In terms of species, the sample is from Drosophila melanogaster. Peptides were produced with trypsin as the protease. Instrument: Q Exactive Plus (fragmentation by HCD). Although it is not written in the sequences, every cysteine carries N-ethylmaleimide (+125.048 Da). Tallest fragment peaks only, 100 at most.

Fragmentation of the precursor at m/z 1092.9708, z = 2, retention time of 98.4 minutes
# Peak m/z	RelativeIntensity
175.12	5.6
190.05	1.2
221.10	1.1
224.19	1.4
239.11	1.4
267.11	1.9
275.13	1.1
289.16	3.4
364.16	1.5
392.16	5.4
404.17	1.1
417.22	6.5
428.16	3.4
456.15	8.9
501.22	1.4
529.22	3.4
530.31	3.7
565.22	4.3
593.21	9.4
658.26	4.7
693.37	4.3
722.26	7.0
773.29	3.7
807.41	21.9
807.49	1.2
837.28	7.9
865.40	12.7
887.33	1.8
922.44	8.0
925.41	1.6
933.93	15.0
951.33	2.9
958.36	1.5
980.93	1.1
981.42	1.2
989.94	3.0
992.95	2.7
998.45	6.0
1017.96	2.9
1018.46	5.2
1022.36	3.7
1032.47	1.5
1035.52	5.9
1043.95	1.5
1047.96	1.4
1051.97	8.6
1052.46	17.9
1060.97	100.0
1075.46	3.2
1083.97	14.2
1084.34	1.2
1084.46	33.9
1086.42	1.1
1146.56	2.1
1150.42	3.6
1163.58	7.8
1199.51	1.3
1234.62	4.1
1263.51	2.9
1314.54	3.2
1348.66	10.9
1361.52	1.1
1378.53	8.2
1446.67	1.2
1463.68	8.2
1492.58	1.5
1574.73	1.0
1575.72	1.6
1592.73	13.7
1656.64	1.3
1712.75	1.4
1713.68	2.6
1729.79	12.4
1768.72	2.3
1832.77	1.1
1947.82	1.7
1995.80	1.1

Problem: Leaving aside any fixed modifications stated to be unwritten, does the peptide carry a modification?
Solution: Yes, the peptide has acetylation on the N-terminus and oxidation on M1.

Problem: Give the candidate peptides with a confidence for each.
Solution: [Acetyl]-M[Oxidation]EHHEDNAQLDNYLQNR
Confidence in the match: high, 99%

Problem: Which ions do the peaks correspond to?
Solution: y1 = 175.12 | b1 = 190.05 | internal-EH-CO = 239.11 | internal-EH = 267.11 | internal-HH = 275.13 | y2 = 289.16 | b3-CH4SO = 392.16 | internal-EHH = 404.17 | y3 = 417.22 | a3 = 428.16 | b3 = 456.15 | b4-CH4SO = 529.22 | y4 = 530.31 | a4 = 565.22 | b4 = 593.21 | b5-CH4SO = 658.26 | y5 = 693.37 | b5 = 722.26 | b6-CH4SO = 773.29 | y6 = 807.41 | b6 = 837.28 | y14(2+) = 865.40 | b7-CH4SO = 887.33 | y7 = 922.44 | y15-NH3(2+) = 925.41 | y15(2+) = 933.93 | b7 = 951.33 | b8-CH4SO = 958.36 | y16-NH3(2+) = 989.94 | y16(2+) = 998.45 | b8 = 1022.36 | y8 = 1035.52 | p-CH4SO(2+) = 1060.97 | p-H2O(2+) = 1083.97 | p-NH3(2+) = 1084.46 | b9-CH4SO = 1086.42 | y9-NH3 = 1146.56 | b9 = 1150.42 | y9 = 1163.58 | b10-CH4SO = 1199.51 | y10 = 1234.62 | b10 = 1263.51 | b11-CH4SO = 1314.54 | y11 = 1348.66 | b11 = 1378.53 | y12-NH3 = 1446.67 | y12 = 1463.68 | b12 = 1492.58 | y13-H2O = 1574.73 | y13-H2O iso1 = 1575.72 | y13 = 1592.73 | y14-NH3 = 1712.75 | y14 = 1729.79 | b14 = 1768.72

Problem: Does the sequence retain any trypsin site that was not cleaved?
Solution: It has none.

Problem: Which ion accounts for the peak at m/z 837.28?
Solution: At m/z 837.28: b6, corresponding to the first 6 residues (MEHHED), charge 1+.

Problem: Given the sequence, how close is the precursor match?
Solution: The calculated m/z is 1092.9718, so the error is -0.9 ppm.

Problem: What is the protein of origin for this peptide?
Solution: 205 kDa microtubule-associated protein (Map205, P23226), residues 1 to 17.